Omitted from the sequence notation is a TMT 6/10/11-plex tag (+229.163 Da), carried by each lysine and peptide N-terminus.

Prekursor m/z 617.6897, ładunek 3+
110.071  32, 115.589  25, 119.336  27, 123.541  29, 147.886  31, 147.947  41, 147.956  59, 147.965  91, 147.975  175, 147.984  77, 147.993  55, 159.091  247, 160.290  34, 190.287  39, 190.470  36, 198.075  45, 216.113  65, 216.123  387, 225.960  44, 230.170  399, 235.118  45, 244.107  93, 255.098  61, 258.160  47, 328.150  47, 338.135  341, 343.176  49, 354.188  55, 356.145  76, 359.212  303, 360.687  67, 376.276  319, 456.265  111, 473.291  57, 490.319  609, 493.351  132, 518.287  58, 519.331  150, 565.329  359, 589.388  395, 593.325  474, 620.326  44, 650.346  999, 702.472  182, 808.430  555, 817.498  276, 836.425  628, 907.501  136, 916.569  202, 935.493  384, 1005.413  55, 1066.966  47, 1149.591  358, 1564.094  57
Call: EPHGWVVDLVNK (confidence 99%)
Modifications: only the fixed ones
Matched intensity: 75%
Cleavages seen: 11 of 11
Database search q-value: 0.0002
Stretches of unproven order: none
Peaks accounted for: 110.071 Imm-H; 159.091 Imm-W; 216.113 int GW-CO; 230.170 cleaved tag; 235.118 int PH; 244.107 int GW; 343.176 int GWV; 359.212 b1; 376.276 y1; 456.265 b2; 473.291 y2-NH3; 490.319 y2; 565.329 a3; 589.388 y3; 593.325 b3; 650.346 b4; 702.472 y4; 808.430 a5; 817.498 y5; 836.425 b5; 907.501 a6; 916.569 y6; 935.493 b6; 1149.591 b8

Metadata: Source species: Canis lupus familiaris. Sample conditions: strain: MDCK-II. The protein sample was treated with trypsin for digestion. Spectra from Orbitrap Fusion Lumos.